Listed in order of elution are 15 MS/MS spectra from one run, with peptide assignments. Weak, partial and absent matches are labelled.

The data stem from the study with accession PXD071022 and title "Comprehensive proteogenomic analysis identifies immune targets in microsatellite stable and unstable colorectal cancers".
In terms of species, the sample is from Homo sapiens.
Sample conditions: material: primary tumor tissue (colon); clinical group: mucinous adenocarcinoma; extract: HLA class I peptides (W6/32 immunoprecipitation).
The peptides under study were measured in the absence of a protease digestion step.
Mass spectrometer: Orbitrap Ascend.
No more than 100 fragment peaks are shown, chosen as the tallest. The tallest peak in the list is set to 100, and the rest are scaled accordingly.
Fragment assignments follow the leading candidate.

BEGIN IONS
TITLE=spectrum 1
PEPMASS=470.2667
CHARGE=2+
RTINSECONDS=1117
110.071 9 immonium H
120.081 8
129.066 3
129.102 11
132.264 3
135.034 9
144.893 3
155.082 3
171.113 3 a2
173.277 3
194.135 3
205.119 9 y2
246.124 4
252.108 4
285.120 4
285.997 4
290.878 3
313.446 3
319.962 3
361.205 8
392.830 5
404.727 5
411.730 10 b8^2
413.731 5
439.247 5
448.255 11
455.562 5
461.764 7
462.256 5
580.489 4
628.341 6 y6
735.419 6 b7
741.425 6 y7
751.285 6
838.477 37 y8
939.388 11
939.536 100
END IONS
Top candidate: TPLKHSASV (90%)
Molecular formula: C41H70N12O13 | Mass error: +0.3 ppm | Matched intensity: 26% | Organism: Homo sapiens | Residues the ladder does not order: K4-A7

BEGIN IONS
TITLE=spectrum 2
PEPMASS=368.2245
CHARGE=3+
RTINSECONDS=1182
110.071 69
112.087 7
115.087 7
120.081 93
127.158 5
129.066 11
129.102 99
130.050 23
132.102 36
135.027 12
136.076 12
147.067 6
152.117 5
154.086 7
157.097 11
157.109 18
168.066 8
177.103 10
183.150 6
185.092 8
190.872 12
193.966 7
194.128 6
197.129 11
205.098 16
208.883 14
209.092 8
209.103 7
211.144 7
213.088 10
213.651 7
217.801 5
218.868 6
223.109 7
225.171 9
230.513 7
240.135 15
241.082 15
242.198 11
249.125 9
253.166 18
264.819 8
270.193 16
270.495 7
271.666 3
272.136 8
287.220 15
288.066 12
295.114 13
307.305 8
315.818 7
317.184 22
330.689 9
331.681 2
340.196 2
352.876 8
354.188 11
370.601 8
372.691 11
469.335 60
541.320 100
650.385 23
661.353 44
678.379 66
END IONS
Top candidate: no peptide assigned

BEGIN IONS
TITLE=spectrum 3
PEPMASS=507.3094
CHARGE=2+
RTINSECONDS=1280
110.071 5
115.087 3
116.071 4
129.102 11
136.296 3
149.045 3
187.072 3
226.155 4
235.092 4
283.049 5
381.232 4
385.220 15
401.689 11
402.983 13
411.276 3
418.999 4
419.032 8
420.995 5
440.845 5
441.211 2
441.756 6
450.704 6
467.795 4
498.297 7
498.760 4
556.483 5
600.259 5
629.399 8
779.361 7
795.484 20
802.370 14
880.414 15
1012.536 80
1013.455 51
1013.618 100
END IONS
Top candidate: unassigned

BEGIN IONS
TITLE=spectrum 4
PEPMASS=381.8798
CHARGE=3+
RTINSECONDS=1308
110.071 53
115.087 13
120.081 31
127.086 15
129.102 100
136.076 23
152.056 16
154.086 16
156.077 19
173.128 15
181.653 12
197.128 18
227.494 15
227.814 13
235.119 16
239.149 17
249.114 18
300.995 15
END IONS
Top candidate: unassigned

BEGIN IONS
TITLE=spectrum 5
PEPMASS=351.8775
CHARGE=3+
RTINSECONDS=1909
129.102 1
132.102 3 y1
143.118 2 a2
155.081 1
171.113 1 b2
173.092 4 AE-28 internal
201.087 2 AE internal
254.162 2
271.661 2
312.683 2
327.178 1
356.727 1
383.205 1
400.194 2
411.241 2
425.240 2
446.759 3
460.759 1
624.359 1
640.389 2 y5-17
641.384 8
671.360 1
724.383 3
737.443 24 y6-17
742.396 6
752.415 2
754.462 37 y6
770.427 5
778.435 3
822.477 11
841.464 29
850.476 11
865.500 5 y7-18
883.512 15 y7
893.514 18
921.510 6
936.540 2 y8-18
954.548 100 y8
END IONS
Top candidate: VAEPNRRVL (95%)
Molecular formula: C45H80N16O13 | Mass error: +1.5 ppm | Matched intensity: 61% | Organism: Homo sapiens | Residues the ladder does not order: P4-V8

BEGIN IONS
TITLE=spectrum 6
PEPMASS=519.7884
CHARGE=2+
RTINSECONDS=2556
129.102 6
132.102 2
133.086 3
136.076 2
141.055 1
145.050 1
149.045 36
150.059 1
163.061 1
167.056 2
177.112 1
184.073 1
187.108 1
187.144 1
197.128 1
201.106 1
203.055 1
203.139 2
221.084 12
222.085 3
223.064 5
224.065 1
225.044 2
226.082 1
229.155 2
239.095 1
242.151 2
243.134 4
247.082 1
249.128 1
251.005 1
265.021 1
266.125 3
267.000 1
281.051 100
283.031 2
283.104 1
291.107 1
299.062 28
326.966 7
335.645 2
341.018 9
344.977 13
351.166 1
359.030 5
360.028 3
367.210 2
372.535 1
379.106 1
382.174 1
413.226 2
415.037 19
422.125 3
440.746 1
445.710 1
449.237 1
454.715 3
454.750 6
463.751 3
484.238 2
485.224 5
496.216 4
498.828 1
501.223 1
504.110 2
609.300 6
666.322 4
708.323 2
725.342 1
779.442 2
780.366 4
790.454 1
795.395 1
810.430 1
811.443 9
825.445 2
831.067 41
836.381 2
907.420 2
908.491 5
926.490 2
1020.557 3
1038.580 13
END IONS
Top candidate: unassigned

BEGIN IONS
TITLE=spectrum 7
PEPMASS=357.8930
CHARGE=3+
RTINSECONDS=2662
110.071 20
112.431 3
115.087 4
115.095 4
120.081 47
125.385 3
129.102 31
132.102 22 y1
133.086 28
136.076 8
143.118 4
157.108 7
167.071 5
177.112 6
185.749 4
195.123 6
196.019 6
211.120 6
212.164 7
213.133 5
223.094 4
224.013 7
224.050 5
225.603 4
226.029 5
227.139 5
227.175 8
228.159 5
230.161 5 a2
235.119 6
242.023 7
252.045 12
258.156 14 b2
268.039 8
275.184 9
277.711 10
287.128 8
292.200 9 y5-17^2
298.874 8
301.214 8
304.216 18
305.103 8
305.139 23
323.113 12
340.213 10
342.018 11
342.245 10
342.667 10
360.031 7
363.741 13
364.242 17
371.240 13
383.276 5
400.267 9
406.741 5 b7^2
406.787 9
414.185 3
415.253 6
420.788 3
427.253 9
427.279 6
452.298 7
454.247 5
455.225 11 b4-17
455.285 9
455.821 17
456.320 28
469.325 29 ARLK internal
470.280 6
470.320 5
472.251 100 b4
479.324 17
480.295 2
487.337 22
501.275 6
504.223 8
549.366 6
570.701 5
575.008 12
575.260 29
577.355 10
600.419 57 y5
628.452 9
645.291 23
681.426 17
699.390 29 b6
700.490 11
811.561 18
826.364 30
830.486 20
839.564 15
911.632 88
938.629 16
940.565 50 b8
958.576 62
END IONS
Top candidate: RTVDARLKL (85%)
Molecular formula: C46H86N16O13 | Mass error: +1.1 ppm | Matched intensity: 24% | Organism: Homo sapiens | Residues the ladder does not order: R1-T2, V3-D4, A5-R6

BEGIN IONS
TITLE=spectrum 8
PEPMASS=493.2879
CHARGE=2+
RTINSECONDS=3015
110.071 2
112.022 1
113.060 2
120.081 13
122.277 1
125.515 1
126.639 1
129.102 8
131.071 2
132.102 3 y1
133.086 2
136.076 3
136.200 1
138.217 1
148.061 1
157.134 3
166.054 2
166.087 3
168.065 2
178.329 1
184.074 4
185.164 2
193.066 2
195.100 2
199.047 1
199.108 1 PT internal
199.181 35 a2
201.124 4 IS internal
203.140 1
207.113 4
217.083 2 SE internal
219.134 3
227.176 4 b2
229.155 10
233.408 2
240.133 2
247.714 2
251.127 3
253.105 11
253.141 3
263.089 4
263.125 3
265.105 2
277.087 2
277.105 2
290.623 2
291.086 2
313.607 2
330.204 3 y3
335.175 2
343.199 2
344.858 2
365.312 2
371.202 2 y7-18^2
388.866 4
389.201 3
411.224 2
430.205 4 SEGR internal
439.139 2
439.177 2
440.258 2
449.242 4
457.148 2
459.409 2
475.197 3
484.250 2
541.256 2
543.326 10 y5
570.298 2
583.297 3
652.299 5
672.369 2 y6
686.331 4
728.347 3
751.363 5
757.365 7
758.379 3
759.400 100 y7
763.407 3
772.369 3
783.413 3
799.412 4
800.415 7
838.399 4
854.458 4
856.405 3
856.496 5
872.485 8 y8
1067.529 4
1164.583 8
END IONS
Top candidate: IISEGRPTI (95%)
Molecular formula: C43H76N12O14 | Mass error: +0.9 ppm | Matched intensity: 43% | Organism: Homo sapiens | Residues the ladder does not order: G5-R6, P7-T8

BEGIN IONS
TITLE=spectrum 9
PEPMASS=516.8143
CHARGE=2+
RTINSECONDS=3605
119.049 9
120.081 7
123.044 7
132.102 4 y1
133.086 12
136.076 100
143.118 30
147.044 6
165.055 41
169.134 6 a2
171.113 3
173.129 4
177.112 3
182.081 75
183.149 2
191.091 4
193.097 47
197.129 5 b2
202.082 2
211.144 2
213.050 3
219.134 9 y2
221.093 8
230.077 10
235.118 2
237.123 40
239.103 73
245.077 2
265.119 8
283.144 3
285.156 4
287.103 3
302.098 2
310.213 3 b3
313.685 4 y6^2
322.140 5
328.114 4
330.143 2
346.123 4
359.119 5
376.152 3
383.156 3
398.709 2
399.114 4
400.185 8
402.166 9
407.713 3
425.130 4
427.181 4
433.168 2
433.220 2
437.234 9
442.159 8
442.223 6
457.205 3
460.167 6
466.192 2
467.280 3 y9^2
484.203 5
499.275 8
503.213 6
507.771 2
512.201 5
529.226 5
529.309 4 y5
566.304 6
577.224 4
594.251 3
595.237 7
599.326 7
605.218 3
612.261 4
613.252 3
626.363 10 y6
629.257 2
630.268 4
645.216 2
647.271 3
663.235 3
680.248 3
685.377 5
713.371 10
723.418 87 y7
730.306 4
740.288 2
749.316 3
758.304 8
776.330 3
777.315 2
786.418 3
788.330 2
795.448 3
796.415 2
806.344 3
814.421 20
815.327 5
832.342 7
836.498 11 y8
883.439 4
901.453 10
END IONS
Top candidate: VPLPPPGRSL (95%)
Molecular formula: C48H81N13O12 | Mass error: +1.2 ppm | Matched intensity: 16% | Residues the ladder does not order: P6-R8
Likely also present: GLNDETYGY, charge 2, m/z 516.22; its peaks: b2 at 171.113; y1 at 182.081; y2 at 239.103; b3 at 285.156; b4 at 400.185; y3 at 402.166; y4 at 503.213; b5 at 529.226

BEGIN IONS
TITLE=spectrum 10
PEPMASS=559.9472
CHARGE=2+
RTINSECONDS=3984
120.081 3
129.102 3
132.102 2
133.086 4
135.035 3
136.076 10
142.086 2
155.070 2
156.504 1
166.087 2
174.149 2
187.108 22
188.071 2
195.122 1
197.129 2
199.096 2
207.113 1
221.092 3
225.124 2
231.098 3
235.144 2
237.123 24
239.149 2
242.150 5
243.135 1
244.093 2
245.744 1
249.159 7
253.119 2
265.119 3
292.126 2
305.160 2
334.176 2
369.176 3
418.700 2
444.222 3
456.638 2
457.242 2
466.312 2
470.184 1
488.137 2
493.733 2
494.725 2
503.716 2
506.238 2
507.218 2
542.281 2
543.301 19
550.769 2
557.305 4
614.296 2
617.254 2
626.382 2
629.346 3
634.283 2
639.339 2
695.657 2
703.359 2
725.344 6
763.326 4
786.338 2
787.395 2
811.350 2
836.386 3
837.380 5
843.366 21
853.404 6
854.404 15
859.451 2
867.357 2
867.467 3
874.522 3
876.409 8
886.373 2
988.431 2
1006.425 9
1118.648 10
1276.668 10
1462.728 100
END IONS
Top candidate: not identified

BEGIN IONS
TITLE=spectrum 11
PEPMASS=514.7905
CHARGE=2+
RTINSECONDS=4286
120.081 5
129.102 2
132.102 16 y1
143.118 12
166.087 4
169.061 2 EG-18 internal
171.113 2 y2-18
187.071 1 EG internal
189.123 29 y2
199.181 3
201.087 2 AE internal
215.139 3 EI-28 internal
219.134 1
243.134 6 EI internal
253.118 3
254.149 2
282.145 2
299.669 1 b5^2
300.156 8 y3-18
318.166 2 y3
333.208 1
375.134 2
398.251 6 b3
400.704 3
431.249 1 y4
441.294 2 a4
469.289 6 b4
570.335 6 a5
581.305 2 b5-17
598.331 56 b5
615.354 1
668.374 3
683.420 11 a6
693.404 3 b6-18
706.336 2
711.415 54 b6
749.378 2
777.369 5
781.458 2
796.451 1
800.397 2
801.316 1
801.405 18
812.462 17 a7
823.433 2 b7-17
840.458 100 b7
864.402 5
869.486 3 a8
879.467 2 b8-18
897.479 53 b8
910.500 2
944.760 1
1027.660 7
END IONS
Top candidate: RLQAEIEGL (90%)
Molecular formula: C44H77N13O15 | Mass error: +0.2 ppm | Matched intensity: 81% | Residues the ladder does not order: R1-Q3

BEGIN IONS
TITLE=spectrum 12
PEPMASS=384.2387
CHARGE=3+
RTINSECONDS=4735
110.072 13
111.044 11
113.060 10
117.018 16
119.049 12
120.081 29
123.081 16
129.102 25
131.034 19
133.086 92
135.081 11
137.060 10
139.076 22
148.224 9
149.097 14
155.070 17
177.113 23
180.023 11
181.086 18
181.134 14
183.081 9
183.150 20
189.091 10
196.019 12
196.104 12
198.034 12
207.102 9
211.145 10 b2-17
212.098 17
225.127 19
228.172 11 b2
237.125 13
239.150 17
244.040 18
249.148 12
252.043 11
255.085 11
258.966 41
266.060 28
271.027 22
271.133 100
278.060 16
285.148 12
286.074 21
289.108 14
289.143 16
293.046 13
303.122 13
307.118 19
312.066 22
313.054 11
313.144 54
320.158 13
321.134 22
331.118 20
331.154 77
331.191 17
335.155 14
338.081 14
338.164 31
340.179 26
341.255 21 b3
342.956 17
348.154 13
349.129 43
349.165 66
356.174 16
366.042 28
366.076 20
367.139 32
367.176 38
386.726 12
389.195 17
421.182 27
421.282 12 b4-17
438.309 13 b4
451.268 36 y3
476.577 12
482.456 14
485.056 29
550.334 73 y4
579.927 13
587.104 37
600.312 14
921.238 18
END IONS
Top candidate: KVIPYVRYL (90%)
Molecular formula: C57H91N13O12 | Mass error: +2.8 ppm | Matched intensity: 10% | Organism: Bos taurus | Residues the ladder does not order: K1-V2, R7-L9

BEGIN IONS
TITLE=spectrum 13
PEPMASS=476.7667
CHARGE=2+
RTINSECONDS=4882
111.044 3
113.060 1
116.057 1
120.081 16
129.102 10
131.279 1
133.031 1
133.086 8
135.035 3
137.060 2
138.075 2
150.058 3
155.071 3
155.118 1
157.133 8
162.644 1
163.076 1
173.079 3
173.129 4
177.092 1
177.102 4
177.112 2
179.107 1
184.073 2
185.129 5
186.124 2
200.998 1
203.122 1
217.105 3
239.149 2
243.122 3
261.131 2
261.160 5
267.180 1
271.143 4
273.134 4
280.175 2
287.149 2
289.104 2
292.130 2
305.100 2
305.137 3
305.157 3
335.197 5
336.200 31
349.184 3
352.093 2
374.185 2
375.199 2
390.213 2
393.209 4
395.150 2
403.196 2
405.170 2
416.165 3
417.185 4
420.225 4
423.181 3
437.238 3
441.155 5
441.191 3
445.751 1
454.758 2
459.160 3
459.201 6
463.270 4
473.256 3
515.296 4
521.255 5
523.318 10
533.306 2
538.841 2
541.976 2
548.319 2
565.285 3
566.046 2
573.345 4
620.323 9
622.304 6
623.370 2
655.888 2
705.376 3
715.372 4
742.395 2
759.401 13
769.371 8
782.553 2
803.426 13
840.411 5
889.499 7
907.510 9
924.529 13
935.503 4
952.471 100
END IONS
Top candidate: no confident match

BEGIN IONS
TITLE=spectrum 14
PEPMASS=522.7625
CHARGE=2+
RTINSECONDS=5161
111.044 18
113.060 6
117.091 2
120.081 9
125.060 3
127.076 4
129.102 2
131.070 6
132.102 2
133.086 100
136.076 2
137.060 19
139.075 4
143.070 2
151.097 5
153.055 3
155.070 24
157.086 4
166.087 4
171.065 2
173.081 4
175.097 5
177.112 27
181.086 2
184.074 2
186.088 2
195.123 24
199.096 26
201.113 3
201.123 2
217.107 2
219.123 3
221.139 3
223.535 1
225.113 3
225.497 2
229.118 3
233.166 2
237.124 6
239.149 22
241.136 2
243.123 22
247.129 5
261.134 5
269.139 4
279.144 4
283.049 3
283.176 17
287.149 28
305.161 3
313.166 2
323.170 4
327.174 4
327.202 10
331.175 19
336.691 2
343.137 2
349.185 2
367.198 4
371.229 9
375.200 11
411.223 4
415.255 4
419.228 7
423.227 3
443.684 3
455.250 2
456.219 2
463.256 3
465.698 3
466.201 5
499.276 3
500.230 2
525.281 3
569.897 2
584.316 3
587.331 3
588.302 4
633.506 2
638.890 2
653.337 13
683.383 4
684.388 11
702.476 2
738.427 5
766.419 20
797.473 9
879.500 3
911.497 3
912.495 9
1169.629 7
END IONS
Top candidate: not identified

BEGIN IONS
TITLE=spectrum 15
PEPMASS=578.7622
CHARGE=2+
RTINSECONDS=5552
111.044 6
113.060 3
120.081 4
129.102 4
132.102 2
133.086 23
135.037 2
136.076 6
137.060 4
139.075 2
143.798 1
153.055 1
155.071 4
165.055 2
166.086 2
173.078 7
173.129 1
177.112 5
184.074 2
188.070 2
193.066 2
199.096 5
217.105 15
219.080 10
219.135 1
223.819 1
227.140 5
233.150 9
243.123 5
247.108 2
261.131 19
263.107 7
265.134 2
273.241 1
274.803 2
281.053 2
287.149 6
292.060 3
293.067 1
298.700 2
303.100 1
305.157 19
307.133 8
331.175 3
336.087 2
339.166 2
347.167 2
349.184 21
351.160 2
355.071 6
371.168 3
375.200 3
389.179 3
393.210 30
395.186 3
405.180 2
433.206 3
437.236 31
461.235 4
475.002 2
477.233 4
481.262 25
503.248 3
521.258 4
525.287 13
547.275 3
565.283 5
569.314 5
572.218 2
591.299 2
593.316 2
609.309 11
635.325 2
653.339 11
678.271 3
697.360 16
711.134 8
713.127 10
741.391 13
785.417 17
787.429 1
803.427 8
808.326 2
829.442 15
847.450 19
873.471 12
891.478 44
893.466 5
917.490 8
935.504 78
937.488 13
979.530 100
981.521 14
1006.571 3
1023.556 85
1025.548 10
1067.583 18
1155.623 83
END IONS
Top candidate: no peptide assigned